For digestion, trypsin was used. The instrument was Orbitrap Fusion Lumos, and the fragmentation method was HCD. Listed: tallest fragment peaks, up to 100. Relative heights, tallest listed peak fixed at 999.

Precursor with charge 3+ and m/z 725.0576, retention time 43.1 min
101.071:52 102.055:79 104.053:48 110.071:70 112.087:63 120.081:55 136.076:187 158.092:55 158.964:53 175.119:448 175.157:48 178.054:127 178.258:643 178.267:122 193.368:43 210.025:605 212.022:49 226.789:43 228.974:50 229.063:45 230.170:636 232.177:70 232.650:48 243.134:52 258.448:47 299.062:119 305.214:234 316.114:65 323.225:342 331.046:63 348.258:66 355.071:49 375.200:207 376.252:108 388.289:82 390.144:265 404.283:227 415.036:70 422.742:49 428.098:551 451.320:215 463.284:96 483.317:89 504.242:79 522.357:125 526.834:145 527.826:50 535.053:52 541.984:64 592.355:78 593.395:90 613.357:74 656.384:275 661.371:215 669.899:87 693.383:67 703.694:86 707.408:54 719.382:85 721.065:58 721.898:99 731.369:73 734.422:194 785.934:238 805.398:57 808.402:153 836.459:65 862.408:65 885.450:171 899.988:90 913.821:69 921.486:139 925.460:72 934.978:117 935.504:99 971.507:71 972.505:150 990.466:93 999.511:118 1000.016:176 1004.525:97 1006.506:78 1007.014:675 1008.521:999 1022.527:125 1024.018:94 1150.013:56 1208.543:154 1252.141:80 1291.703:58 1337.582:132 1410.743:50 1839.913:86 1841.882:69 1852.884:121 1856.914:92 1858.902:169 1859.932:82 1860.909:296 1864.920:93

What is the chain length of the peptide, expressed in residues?
The peptide has 13 residues.

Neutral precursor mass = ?
M = (m/z − 1.00728) × 3 = 2172.151 Da.

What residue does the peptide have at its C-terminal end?
R, arginine.

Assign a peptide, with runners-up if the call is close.
(+304.21)-VK(+304.21)ESMQMQVEAER
Conf.: near certain, 99%
Not ruled out: none in contention

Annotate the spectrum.
175.119 y1, 375.200 y3, 504.242 y4, 731.369 y6, 862.408 y7, 990.466 y8, 1208.543 y10, 1337.582 y11, 885.450 y12++, 404.283 b1, 483.317 b3++, 526.834 b4++, 592.355 b5++, 656.384 b6++, 721.898 b7++, 785.934 b8++, 899.988 b10++, 935.504 b11++, 158.092 y1-NH3, 719.382 precursor-NH3+++, 101.071 Imm-Q, 102.055 Imm-E, 104.053 Imm-M, 112.087 Imm-R-NH3, 305.214 cleaved tag